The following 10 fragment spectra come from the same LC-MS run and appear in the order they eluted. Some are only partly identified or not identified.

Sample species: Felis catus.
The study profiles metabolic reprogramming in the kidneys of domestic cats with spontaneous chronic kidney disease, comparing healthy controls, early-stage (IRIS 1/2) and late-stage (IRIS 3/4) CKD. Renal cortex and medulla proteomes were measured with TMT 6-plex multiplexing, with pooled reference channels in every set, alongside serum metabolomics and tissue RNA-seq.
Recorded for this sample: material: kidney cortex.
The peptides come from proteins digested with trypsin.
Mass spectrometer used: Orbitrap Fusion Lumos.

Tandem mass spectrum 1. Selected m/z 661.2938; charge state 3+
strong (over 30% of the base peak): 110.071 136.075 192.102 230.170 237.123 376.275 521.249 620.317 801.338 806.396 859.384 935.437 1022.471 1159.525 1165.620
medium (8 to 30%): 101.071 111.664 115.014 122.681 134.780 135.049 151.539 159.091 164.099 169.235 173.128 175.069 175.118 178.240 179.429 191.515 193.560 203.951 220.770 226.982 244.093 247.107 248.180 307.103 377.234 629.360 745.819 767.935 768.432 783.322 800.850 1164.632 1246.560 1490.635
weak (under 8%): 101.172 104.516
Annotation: no assignments
Top candidate: unidentified

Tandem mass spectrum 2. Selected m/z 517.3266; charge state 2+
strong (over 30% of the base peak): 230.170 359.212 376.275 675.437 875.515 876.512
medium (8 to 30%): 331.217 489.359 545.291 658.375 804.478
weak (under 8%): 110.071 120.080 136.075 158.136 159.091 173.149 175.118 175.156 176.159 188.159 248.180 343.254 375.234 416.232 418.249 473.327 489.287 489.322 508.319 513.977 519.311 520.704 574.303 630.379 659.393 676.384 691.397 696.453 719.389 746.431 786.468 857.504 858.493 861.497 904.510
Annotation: no assignments
Top candidate: no reliable match

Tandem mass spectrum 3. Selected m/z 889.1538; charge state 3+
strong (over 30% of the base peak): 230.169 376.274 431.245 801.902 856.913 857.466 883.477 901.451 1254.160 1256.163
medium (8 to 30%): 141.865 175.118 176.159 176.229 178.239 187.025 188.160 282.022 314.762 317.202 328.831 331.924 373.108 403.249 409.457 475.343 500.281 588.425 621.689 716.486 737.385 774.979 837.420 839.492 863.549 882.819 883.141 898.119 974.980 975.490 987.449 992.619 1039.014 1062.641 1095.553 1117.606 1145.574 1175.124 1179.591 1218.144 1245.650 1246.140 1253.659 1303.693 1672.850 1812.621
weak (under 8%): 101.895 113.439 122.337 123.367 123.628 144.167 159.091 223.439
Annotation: no assignments
Top candidate: no confident match

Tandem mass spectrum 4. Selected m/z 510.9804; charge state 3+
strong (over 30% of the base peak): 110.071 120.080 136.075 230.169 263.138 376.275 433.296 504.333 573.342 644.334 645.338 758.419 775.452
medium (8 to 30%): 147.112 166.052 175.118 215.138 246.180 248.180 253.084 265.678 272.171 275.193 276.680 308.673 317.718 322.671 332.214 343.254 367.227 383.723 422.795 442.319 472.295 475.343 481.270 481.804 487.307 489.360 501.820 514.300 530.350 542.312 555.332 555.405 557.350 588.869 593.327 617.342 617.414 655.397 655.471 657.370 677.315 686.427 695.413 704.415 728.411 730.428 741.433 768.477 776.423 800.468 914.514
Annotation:
376.275	y1 +K[TMT6plex]
504.333	y2 +Q
617.414	y3 +L
472.295	b2 +[TMT6plex]-EL
573.342	b3 +T
686.427	b4 +L
800.468	b5 +N
914.514	b6 +N
487.307	y2-NH3
555.332	b3-H2O
230.169	intact tag
Top candidate: [TMT6plex]-ELTLNNLQK[TMT6plex] (probable, 95%)
Taxon: Felis catus

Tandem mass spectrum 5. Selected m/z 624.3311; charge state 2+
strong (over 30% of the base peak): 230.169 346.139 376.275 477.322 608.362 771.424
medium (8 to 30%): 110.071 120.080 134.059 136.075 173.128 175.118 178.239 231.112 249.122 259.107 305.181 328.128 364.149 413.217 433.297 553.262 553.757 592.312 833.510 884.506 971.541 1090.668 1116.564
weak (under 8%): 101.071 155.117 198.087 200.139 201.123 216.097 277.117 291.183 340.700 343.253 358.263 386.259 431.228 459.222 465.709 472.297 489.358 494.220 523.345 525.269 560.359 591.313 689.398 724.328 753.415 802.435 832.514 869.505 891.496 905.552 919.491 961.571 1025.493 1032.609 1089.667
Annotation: no assignments
Top candidate: no confident match

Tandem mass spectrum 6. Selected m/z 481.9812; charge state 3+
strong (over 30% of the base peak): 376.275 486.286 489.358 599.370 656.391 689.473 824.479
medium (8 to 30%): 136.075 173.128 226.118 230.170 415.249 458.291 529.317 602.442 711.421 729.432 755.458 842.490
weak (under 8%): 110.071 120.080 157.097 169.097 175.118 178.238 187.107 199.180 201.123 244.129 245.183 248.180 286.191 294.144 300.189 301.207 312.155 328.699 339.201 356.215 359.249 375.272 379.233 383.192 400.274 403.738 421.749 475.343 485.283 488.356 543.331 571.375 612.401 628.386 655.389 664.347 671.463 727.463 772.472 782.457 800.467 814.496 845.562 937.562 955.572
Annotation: no assignments
Top candidate: not identified

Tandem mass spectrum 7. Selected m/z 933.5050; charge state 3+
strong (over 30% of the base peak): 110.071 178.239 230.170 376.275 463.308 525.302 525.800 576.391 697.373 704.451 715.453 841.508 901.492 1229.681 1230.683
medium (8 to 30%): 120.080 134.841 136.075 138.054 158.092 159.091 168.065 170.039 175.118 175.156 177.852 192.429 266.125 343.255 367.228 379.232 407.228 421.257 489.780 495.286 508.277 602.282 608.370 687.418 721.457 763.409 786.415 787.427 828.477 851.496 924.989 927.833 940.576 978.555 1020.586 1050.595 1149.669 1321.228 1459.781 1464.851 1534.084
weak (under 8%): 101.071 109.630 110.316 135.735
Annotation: no assignments
Top candidate: no confident match
Seems to contain ions of: [TMT6plex]-HQILEQAVEDYAETVHQLSK[TMT6plex], 3+, precursor 932.84. Ions: y1 376.275, y2 463.308, b2 495.286, y3 576.391, b3 608.370, y4 704.451, b4 721.457, y5 841.508, y6 940.576, b6 978.555

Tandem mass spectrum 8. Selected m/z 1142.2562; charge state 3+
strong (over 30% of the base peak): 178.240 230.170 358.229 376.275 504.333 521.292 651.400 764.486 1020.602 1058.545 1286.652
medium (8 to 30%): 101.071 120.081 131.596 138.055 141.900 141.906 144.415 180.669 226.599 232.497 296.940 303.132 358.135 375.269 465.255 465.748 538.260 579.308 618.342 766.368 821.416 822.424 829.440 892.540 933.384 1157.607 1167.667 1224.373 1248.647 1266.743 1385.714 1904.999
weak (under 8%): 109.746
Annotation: no assignments
Top candidate: no reliable match

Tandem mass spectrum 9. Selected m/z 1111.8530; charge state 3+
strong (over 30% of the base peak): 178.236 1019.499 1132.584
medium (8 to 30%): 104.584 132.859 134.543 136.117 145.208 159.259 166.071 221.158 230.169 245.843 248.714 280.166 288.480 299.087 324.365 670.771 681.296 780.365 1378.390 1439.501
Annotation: no assignments
Top candidate: unknown

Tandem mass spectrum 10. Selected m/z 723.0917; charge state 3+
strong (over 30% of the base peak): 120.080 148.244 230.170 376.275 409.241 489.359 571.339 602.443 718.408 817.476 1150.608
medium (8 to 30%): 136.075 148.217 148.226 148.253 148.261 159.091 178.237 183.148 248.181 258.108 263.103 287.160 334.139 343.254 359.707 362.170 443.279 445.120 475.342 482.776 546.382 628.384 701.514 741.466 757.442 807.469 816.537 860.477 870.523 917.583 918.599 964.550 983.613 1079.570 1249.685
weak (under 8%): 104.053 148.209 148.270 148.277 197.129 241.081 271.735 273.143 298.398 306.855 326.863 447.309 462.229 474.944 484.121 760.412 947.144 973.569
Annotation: no assignments
Top candidate: none found